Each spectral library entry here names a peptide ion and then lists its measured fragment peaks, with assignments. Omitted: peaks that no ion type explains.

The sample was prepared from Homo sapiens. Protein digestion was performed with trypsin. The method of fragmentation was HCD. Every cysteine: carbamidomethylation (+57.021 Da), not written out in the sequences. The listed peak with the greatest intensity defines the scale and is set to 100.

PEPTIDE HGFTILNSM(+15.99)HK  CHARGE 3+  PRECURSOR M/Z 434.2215
<peaks>
- (110.072 86) <immonium H>
- (120.081 20) <immonium F>
- (129.102 17) <y1-H2O>
- (130.086 9) <y1-NH3>
- (147.113 11) <y1>
- (195.088 35) <b2>
- (266.161 17) <y2-H2O>
- (284.172 35) <y2>
- (285.101 6) <internal M(+15.99)H>
- (288.134 6) <internal GFT-H2O>
- (306.144 6) <internal GFT>
- (324.145 19) <b3-H2O>
- (342.156 30) <b3>
- (367.209 6) <y3-CH4SO>
- (373.186 5) <y6^2>
- (425.193 100) <b4-H2O>
- (431.207 9) <y3>
- (443.204 74) <b4>
- (454.241 15) <y4-CH4SO>
- (518.240 25) <y4>
- (528.293 25) <a5>
- (538.278 55) <b5-H2O>
- (556.288 61) <b5>
- (568.284 59) <y5-CH4SO>
- (614.272 7) <y5-H2O>
- (615.255 20) <y5-NH3>
- (632.282 55) <y5>
- (669.372 7) <b6>
- (681.368 29) <y6-CH4SO>
- (728.339 9) <y6-NH3>
- (745.367 21) <y6>
</peaks>
ID confidence: 0.99

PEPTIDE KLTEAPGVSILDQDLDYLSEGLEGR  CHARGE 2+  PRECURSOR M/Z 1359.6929
<peaks>
- (155.082 7) <internal PG>
- (231.098 12) <internal TE>
- (232.140 37) <y2>
- (242.186 12) <b2>
- (254.150 13) <internal PGV>
- (302.134 24) <internal TEA>
- (341.182 7) <internal PGVS>
- (343.234 11) <b3>
- (361.183 13) <y3>
- (415.219 10) <internal LTEA>
- (444.280 7) <a4>
- (454.269 16) <b4-H2O>
- (472.276 21) <b4>
- (515.319 40) <a5>
- (525.303 47) <b5-H2O>
- (531.289 58) <y5>
- (543.314 97) <b5>
- (660.330 17) <y6>
- (697.388 8) <b7>
- (747.362 61) <y7>
- (768.460 12) <a8>
- (778.448 8) <b8-H2O>
- (796.455 57) <b8>
- (860.447 31) <y8>
- (883.486 16) <b9>
- (978.560 10) <b10-H2O>
- (996.571 22) <b10>
- (1023.511 100) <y9>
- (1088.542 39) <y20^2>
- (1109.658 19) <b11>
- (1124.058 11) <y21^2>
- (1138.537 25) <y10>
- (1224.682 44) <b12>
- (1251.621 52) <y11>
- (1350.691 30) <precursor-H2O^2>
- (1351.190 60) <precursor-NH3^2>
- (1366.647 21) <y12>
- (1467.770 16) <b14>
- (1477.681 14) <y13-NH3>
- (1494.709 56) <y13>
- (1609.738 34) <y14>
- (1695.878 21) <b16>
- (1722.820 40) <y15>
- (1835.910 13) <y16>
- (1922.941 44) <y17>
- (1972.031 8) <b18>
- (2079.039 8) <y19>
- (2176.067 85) <y20>
- (2247.112 13) <y21>
</peaks>
ID confidence: 0.99